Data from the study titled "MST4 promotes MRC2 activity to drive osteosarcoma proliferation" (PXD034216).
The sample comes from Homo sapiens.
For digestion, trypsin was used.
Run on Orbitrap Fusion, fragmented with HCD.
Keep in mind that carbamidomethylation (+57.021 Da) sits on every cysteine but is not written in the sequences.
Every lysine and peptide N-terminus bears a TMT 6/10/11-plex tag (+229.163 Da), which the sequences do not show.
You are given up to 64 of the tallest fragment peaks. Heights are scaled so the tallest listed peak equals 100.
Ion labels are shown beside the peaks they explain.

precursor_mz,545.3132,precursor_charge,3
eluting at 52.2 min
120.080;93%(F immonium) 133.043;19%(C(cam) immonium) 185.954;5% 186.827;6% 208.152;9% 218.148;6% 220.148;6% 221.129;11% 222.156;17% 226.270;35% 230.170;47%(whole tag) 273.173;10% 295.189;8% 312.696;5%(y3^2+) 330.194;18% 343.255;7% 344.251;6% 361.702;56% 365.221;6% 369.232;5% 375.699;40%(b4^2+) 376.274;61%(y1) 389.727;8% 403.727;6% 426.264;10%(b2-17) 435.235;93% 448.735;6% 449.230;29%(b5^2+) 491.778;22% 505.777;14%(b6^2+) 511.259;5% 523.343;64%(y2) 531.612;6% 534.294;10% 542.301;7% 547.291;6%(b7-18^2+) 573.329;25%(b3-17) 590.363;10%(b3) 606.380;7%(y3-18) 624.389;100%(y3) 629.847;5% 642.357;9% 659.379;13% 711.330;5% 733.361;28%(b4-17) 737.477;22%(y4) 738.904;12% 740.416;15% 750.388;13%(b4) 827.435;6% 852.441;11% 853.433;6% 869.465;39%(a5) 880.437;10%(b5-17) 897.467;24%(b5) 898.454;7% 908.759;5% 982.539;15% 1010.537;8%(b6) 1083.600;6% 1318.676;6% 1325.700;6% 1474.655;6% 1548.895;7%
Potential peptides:
1. RGFCFITFK (confident)
Modified residues: only the fixed ones; Theoretical neutral mass: 1632.9216 Da; Share of listed intensity explained: 57%; Bonds covered: 6 of 8; Protein: Heterogeneous nuclear ribonucleoprotein D0 (HNRNPD, Q14103); Observed mass: 1632.918 Da; Stretches of unproven order: R1-F3